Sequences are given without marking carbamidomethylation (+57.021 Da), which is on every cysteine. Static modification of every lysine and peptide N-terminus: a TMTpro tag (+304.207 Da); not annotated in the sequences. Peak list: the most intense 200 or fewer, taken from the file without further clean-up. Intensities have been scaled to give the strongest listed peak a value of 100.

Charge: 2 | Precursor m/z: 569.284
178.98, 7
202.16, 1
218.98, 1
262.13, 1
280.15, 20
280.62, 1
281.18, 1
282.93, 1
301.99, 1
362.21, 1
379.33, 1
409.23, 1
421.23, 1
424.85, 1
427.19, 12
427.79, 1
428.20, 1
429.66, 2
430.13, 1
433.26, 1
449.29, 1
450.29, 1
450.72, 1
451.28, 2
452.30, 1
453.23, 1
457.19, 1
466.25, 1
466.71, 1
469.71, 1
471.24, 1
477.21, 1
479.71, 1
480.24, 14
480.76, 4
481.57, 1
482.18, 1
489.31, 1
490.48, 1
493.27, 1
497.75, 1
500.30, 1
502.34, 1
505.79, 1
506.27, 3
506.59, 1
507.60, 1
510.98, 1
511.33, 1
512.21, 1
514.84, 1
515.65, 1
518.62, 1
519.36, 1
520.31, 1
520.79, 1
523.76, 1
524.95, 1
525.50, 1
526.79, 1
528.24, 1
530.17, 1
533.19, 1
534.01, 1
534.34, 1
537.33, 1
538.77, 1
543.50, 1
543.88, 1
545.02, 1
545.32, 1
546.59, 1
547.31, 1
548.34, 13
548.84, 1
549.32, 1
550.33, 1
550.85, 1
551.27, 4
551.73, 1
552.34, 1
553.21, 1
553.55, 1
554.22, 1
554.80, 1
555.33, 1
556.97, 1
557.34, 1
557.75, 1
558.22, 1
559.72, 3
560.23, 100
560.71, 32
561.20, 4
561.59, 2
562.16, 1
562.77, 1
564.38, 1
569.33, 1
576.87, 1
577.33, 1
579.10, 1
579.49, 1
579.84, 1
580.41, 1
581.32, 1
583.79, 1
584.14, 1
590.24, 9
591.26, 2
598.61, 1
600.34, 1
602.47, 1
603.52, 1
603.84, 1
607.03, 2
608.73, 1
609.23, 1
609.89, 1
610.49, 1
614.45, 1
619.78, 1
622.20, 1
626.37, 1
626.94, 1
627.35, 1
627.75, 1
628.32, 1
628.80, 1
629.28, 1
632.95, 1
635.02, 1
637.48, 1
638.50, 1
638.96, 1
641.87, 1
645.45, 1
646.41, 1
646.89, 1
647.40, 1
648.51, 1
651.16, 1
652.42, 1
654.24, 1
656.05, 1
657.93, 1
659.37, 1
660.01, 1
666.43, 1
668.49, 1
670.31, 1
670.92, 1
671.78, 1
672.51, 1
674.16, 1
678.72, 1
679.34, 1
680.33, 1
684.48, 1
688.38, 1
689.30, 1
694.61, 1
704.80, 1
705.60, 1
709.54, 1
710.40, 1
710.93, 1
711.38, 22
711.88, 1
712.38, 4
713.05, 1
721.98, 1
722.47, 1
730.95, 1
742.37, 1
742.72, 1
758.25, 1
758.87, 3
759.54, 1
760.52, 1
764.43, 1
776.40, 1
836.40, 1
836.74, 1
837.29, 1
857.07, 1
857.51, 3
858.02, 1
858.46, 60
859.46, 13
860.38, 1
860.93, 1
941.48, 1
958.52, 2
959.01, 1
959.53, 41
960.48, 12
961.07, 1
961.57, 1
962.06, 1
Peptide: GSVYFTC
Reliability: 95%
Runners-up: -
Elemental formula: C45[13C]7H77N9[15N]2O15S
Calculated monoisotopic mass: 1136.5497 Da
Matched intensity: 65%
Bonds covered: 4 of 6
Termini: one end was not made by the enzyme
Order taken from the database: G1-V3
Annotation:
y1	178.98
y2	280.15
y3	427.19
b3	548.34
precursor-H2O++	560.23
y4	590.24
y4 13C	591.26
b4	711.38
b5	858.46
b5 13C	859.46
b6	959.53
b6 13C	960.48

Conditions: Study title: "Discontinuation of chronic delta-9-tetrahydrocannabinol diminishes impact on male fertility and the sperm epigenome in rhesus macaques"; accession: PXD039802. In terms of species, the sample is from Macaca mulatta. Recorded for this sample: run type: fraction series; material: seminal fluid; mixed conditions: pre-THC, moderate THC, heavy THC and post-discontinuation samples plus pooled reference. The peptides come from proteins digested with trypsin. Instrument = Orbitrap Fusion. Fragment masses are of low resolution, good to about 0.5 m/z.